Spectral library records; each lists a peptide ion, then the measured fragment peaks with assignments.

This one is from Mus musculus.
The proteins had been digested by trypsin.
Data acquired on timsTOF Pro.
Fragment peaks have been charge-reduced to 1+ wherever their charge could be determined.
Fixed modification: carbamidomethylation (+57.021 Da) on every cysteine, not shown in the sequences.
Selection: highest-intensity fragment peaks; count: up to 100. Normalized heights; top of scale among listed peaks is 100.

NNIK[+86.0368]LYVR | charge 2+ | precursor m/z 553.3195
187.147 2
229.093 4 b2
229.112 2
236.110 1
266.112 2
274.186 2 y2
280.119 2
305.174 2
314.181 2 a3
325.149 4 b3-NH3
342.172 4 b3
389.249 2
390.209 2
405.237 3
413.736 3
433.112 3
433.749 4
439.276 3 y6^2
444.771 2
446.248 3
446.745 4
450.271 2
501.286 4
503.276 3
520.812 2
525.309 2
528.297 8
536.288 3
542.476 3
548.264 6
550.331 21 y4
556.304 5 b4
580.286 2
593.302 2
621.365 2
651.401 3
652.371 2 b5-NH3
653.358 2
656.408 15
657.399 2
669.388 10 b5
670.863 2
690.345 2
699.866 2
706.382 4
729.406 2
734.478 2
743.442 3
746.458 2
756.426 3
764.463 70 y5
766.488 2
774.451 8
815.425 2 b6-NH3
816.443 2
819.431 1
832.460 3 b6
836.386 1
847.451 5
858.503 2
873.490 13
877.549 30 y6
887.529 3
890.477 14
907.396 2
914.487 2 b7-NH3
926.529 1
960.482 1
973.513 2
974.566 1 y7-NH3
983.567 1
993.348 1
1001.433 1
1002.569 22
1004.973 1
1086.550 3
1088.604 24
1105.625 64 prec
1108.520 100
1124.578 2
1487.878 7
How sure: 0.90

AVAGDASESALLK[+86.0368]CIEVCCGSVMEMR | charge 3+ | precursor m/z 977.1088
284.159 12
306.160 12 y2
363.146 7
375.166 12 int. GSVM
414.198 11 b5
416.198 8
435.197 19 y3
437.248 6
486.237 7
492.246 6
507.284 12
510.319 8
553.085 6
565.201 13
566.240 92 y4
568.224 15
568.649 6
572.265 12 b7
576.236 8
615.743 8
644.321 9
647.295 12 y5-H2O
665.343 7
666.312 15
683.305 11 b8-H2O
684.282 6
702.310 23
709.306 8
731.875 10
737.317 9
752.324 20
753.483 7
759.409 8
774.857 8
778.895 8
787.828 8
787.913 11
794.307 7
809.363 97 y7
817.326 13
859.372 14 b10
860.386 14
876.405 6
887.468 15
887.867 11
890.362 10
891.330 7
969.400 49 y8
974.305 17
975.457 21
978.777 26
979.434 19 y15^2
1001.920 18
1036.476 9
1036.500 9
1038.219 18
1048.416 15
1050.042 17
1054.319 14
1075.367 11
1085.551 44 b12
1088.539 19
1115.525 22
1129.424 64 y9
1132.429 10
1133.503 23
1168.553 7
1174.541 23
1180.011 10
1180.473 6
1184.535 10
1194.527 8
1224.064 10
1228.502 29 y10
1275.548 7
1299.655 12 b13
1300.670 39
1300.695 16
1313.083 13
1317.596 7
1357.525 35 y11
1358.548 9
1368.708 6
1461.708 13
1481.779 36
1547.769 6
1572.778 22 b15
1630.650 38 y13
1675.162 7
1701.833 48 b16
1801.915 85
1844.791 41 y14
1943.906 23 b18-NH3
1961.936 29
2345.080 16
2496.113 12
2625.205 19
2911.316 21
2927.831 21
2928.333 100
How sure: 0.90